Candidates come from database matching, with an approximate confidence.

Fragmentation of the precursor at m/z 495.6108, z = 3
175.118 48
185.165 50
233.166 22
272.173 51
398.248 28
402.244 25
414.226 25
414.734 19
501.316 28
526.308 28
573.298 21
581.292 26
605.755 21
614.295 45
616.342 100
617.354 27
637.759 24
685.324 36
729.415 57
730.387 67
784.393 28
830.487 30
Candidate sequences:
#1 RLQQETLDVQVR [very high]
Modifications: none; Error: -0.1 ppm; Bonds covered: 8 of 11; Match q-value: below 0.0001; Order not shown by the fragments: R1-Q3, Q10-V11
Ion assignments: [(175.118, "y1"), (398.248, "b3"), (402.244, "y3"), (501.316, "y4"), (526.308, "b4"), (616.342, "y5"), (729.415, "y6"), (830.487, "y7")]

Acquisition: Source species: Mus musculus. Digestion protease: trypsin. The fragmentation method was HCD, and the measurements were made on Orbitrap Exploris 480.